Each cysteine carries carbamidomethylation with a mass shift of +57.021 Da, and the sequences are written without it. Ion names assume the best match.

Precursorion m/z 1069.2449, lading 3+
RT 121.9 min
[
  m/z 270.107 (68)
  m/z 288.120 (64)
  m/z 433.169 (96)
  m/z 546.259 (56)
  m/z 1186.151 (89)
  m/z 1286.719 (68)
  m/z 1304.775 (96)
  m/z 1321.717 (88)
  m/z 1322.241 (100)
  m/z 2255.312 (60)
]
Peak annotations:
* 433.169 = b4-H2O
* 1304.775 = y12
* 1186.151 = y22++
* 1321.717 = y25++
* 270.107 = b3-H2O
* 288.120 = b3
* 546.259 = b5-H2O
Proposed peptides:
#1 EASYIATVEDEVVVPLADQGPLIPGRPTLR [0.60]
#2 anything else [0.40]

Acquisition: The specimen is from Microbacterium sp. Recorded for this sample: strain: Viu2A. Peptides were generated by digestion with trypsin. The spectra were recorded on Q Exactive HF.